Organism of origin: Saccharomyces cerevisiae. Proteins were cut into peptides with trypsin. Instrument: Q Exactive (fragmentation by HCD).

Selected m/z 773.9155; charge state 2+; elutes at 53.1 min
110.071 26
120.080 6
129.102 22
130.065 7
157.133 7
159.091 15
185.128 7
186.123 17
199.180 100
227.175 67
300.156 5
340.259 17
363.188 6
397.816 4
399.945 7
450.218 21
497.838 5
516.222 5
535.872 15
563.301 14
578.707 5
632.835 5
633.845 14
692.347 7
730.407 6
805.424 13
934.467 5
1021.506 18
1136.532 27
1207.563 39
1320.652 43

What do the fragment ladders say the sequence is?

The precursor is at m/z 773.9155, its charge is 2+, and its neutral mass is 1545.816 Da.

Reading from the C-terminal end, the y series starts at water plus a proton (19.018):
y(n) 363.188: +344.170 = an unassigned stretch
y(n) 450.218: +87.030 = S
y(n) 563.301: +113.083 = L/I
y(n) 692.347: +129.046 = E
y(n) 805.424: +113.077 = L/I
y(n) 934.467: +129.043 = E
y(n) 1021.506: +87.039 = S
y(n) 1136.532: +115.026 = D
y(n) 1207.563: +71.031 = A
y(n) 1320.652: +113.089 = L/I
Gap between the last y ion and the whole peptide (MH+): 226.17 = tentatively L/I + L/I

b ladder as read from the N-terminus, with a proton (1.007) as the base:
b2 227.175: +226.168 = tentatively L/I + L/I
b3 340.259: +113.084 = L/I

Reading, N- to C-terminus: [gap 226.168]LADSELELS[gap 344.170] (unresolved stretches are given as masses). Leu and Ile weigh the same, so both are written L.

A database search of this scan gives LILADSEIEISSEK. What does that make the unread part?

226.168 = LI (calculated 226.168)
344.170 = SEK (calculated 344.170)
Calculated mass 1545.814 Da; observed 1545.816 Da.

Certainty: near certain
Interpreted peaks:
ion	m/z
y3	363.188
y4	450.218
y5	563.301
y6	692.347
y7	805.424
y8	934.467
y9	1021.506
y10	1136.532
y11	1207.563
y12	1320.652
b2	227.175
b3	340.259
y1-H2O	129.102
a2	199.180
internal-LA-CO	157.133
internal-LA	185.128
internal-LAD	300.156